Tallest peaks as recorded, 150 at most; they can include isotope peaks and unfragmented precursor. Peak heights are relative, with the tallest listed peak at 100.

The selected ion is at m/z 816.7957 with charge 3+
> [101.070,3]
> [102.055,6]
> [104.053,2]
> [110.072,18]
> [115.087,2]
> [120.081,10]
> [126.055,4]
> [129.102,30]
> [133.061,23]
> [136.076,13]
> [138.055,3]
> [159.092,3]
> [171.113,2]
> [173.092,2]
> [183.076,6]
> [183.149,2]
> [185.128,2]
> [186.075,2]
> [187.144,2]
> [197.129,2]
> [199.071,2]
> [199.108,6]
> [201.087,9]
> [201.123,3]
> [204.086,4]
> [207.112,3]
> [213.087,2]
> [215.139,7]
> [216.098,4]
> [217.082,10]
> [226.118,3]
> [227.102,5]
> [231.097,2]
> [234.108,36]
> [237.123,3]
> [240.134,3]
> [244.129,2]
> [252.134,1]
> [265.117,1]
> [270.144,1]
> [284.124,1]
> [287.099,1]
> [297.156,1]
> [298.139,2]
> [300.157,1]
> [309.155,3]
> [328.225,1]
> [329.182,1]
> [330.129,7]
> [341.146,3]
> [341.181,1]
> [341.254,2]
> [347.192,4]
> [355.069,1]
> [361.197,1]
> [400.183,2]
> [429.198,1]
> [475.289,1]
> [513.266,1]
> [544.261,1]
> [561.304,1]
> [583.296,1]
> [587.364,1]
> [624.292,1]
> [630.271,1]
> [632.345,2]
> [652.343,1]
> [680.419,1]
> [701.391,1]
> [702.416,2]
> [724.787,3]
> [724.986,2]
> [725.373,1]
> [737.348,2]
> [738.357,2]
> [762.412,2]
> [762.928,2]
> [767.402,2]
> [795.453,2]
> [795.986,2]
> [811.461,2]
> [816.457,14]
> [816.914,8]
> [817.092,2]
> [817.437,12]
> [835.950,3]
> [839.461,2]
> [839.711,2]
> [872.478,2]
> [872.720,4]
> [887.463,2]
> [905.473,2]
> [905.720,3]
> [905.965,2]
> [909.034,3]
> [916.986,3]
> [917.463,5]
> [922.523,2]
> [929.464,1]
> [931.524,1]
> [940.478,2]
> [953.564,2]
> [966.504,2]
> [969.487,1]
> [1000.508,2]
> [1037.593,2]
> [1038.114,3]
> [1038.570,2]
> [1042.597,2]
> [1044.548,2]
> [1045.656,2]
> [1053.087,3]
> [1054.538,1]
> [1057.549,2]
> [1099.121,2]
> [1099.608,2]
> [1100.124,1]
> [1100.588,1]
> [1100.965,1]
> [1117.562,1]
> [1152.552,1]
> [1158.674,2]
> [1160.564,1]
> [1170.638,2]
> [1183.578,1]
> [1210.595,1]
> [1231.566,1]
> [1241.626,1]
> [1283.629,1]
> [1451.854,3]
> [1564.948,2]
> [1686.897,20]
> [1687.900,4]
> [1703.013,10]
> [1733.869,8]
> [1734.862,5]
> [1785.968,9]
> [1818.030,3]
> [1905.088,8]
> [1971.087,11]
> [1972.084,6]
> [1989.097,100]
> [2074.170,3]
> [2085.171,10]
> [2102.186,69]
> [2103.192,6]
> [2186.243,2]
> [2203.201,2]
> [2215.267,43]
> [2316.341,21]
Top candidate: KLVTTFKNIKSVTELNGDIITN (confidence 90%)
Modifications: none
Elemental formula: C109H186N28O35
Calculated mass: 2447.3635 Da
Error: +0.7 ppm
Bond coverage: 9 of 21
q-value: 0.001
Protein match: Fatty acid-binding protein, liver (FABP1, P07148)
Species: Homo sapiens
Assigned peaks: 102.055: imm(E) | 120.081: imm(F) | 133.061: y1 | 187.144: int IT-CO | 197.129: int IT-H2O | 201.123: int VT | 213.087: int TE-H2O | 215.139: int IT | 216.098: y2-H2O | 217.082: y2-NH3 | 231.097: int TE | 234.108: y2 | 287.099: int NGD | 328.225: int IIT | 329.182: y3-H2O | 341.254: b3 | 347.192: y3 | 400.183: int LNGD | 587.364: b10++ | 680.419: b12++ | 909.034: b16++ | 1042.597: b19-H2O++ | 1099.121: b20-H2O++ | 1158.674: b21++ | 1703.013: b15 | 1971.087: b18-H2O | 1972.084: b18-H2O isotope | 1989.097: b18 | 2085.171: b19-NH3 | 2102.186: b19 | 2103.192: b19 isotope | 2215.267: b20 | 2316.341: b21

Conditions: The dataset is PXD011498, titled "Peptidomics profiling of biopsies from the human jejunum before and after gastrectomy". The biological material was derived from Homo sapiens. Experimental condition: material: jejunum biopsy tissue; extract: peptides, guanidine HCl homogenate, acetonitrile precipitation, HLB solid phase extraction, reduced and alkylated. Digestion enzyme: none used. MS/MS acquired on Q Exactive.